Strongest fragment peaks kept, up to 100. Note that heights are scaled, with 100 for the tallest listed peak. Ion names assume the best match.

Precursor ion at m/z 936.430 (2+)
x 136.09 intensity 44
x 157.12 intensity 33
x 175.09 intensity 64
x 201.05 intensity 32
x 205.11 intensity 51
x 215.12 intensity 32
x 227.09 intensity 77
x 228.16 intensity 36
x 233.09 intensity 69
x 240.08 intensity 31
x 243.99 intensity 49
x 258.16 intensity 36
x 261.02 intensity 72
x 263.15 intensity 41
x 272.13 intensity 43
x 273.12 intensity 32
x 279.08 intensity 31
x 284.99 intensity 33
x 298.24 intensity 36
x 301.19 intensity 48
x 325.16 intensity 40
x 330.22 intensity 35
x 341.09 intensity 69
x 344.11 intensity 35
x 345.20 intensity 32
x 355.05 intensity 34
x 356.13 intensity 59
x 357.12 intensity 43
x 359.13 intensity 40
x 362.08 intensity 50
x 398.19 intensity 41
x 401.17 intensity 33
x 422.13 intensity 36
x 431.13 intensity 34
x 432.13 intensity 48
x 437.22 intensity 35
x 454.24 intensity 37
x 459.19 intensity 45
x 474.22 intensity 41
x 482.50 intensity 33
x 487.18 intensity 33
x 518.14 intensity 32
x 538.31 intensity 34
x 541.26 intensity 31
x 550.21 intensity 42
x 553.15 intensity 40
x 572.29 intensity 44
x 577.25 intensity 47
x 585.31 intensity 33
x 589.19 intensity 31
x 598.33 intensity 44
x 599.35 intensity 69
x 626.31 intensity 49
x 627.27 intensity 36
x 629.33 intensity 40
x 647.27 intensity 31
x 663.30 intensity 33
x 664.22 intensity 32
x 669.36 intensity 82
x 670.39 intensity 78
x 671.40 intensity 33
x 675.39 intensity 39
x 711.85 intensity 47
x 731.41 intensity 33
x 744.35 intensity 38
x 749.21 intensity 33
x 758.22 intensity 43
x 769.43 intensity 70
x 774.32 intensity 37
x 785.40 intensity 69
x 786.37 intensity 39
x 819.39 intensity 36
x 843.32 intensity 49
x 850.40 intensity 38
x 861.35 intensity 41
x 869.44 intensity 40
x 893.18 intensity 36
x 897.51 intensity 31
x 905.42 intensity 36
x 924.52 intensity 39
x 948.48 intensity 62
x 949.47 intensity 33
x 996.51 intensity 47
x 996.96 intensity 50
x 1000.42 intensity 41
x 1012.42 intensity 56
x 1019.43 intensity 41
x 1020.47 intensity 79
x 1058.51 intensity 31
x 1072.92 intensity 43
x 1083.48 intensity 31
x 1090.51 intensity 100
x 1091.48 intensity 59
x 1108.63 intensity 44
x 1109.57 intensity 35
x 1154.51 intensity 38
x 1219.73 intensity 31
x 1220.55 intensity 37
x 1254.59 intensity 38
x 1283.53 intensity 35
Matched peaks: 175.09 [y1], 437.22 [y3], 550.21 [y4], 663.30 [y5], 1012.42 [y8], 1083.48 [y9], 1154.51 [y10], 1283.53 [y11], 233.09 [b2], 362.08 [b3], 589.19 [b5], 205.11 [a2], 136.09 [Y immonium]
Putative peptide: TMENIEAAYDAILM[+15.9949]DR, 90%
Mods: oxidation on M14
Molecular formula: C78H126N20O29S2
Monoisotopic mass: 1870.8441 Da
Intensity explained: 13%
Bonds covered: 10 of 15
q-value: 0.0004
Precursor neutral mass: 1870.845 Da
Order not fixed by the main ion series: T1-M2, N4-I5, Y9-A11, M14-D15

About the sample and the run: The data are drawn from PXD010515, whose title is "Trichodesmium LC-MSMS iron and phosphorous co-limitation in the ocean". Species sampled: Trichodesmium erythraeum IMS101. Protease: trypsin. The data come from Orbitrap Fusion. Expect fragment mass errors of up to 0.5 m/z.